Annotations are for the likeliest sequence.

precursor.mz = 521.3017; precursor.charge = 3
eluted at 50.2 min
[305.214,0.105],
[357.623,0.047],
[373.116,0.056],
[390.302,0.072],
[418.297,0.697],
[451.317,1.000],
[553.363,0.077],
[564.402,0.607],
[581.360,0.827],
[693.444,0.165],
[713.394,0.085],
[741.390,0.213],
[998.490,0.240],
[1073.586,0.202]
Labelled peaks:
- y1, 451.317
- y2, 564.402
- y3, 693.444
- b1, 418.297
- b2, 581.360
- b3, 741.390
- b5, 998.490
- a1, 390.302
- a2, 553.363
- a3, 713.394
- cleaved tag, 305.214
Peptide call: [TMTpro]-LYC[Carbamidomethyl]QELK[TMTpro], probability 99%
Calculated mass: 1560.8831 Da
Error: +0.1 ppm
Matched intensity: 93%
Cleavages seen: 6 of 6
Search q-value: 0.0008
Protein: Guanine nucleotide-binding protein-like 3 (GNL3, Q9BVP2)
Species: Homo sapiens
Observed mass: 1560.883 Da
Order taken from the database: none

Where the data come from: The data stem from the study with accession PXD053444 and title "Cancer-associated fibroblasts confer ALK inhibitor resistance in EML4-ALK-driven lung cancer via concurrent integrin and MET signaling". Source organism: Homo sapiens. Sample details: run type: fraction series; extract: whole proteome (no phospho-enrichment); tmt channels: vehicle (DMSO) or ALK inhibitor (AL1), monoculture or coculture with fibroblasts, 4 replicates each; fraction: 19. Peptides were generated by digestion with trypsin. Tandem mass spectra were obtained on Q Exactive.